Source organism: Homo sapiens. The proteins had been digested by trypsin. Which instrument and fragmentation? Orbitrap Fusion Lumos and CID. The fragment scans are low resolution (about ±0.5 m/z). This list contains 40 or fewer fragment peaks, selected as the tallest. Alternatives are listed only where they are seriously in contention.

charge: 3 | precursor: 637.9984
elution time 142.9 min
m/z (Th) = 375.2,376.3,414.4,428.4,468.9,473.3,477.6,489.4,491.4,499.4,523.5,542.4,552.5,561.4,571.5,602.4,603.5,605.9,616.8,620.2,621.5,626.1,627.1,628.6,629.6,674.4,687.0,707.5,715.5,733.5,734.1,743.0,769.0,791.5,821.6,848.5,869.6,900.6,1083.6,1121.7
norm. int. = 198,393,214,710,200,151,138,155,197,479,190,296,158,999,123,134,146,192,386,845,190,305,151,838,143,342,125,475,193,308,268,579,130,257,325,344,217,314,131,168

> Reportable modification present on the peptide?
Yes, namely a TMT 6/10/11-plex tag on the N-terminus.

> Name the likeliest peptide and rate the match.
(+229.16)-ALPYFDQGYEAPGVR (prob. 99%)

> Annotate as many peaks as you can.
  428.4 y4+
  499.4 y5+
  628.6 y6+
  791.5 y7+
  848.5 y8+
  620.2 y11++
  414.4 b2+
  674.4 b4+
  821.6 b5+
  468.9 b6++
  1121.7 b8+
  561.4 b8++
  707.5 b10++
  743.0 b11++
  869.6 b14++
  552.5 b8-H2O++
  734.1 b11-H2O++
  629.6 y6+ isotope

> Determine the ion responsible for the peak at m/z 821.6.
The m/z 821.6 peak is b5+, meaning the first 5 residues (ALPYF), charge 1+.

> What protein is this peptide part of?
Pre-mRNA-splicing factor SPF27 (BCAS2, O75934), residues 15 to 29.

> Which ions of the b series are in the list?
b2, b4, b5, b6, b8, b10, b11 and b14.